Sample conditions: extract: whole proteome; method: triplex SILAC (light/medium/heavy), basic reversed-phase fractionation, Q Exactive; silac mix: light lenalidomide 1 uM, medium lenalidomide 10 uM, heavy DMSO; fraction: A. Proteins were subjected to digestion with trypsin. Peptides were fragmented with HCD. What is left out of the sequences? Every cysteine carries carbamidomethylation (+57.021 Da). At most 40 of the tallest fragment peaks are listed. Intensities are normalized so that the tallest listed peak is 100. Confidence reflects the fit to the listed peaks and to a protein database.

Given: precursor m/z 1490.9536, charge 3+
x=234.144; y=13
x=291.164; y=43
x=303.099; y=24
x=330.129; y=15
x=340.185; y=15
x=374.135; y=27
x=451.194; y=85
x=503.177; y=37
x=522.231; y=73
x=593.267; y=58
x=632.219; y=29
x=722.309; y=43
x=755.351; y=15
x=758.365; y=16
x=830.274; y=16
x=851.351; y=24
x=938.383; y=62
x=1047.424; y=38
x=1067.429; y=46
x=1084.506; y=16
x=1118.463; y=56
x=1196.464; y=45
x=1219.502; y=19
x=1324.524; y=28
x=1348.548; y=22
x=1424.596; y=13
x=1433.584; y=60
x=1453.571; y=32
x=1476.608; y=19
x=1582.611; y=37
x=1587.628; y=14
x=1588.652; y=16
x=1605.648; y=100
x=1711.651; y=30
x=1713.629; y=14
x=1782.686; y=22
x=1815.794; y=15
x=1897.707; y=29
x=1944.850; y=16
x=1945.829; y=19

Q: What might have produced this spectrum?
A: {"[+42.0106]-MEAEESEKAATEQEPLEGTEQTLDAEEEQEESEEAACGSK": "99%"}

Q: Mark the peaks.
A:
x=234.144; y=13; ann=y2
x=291.164; y=43; ann=y3
x=303.099; y=24; ann=b2
x=330.129; y=15; ann=internal EAE
x=340.185; y=15; ann=internal EPL
x=374.135; y=27; ann=b3
x=451.194; y=85; ann=y4
x=503.177; y=37; ann=b4
x=522.231; y=73; ann=y5
x=593.267; y=58; ann=y6
x=632.219; y=29; ann=b5
x=722.309; y=43; ann=y7
x=755.351; y=15; ann=?
x=758.365; y=16; ann=?
x=830.274; y=16; ann=?
x=851.351; y=24; ann=y8
x=938.383; y=62; ann=y9
x=1047.424; y=38; ann=b9
x=1067.429; y=46; ann=y10
x=1084.506; y=16; ann=?
x=1118.463; y=56; ann=b10
x=1196.464; y=45; ann=y11
x=1219.502; y=19; ann=b11
x=1324.524; y=28; ann=y12
x=1348.548; y=22; ann=b12
x=1424.596; y=13; ann=y26-18^2
x=1433.584; y=60; ann=?
x=1453.571; y=32; ann=y13
x=1476.608; y=19; ann=b13
x=1582.611; y=37; ann=y14
x=1587.628; y=14; ann=b14-18
x=1588.652; y=16; ann=?
x=1605.648; y=100; ann=b14
x=1711.651; y=30; ann=y15
x=1713.629; y=14; ann=?
x=1782.686; y=22; ann=y16
x=1815.794; y=15; ann=b16
x=1897.707; y=29; ann=y17
x=1944.850; y=16; ann=?
x=1945.829; y=19; ann=?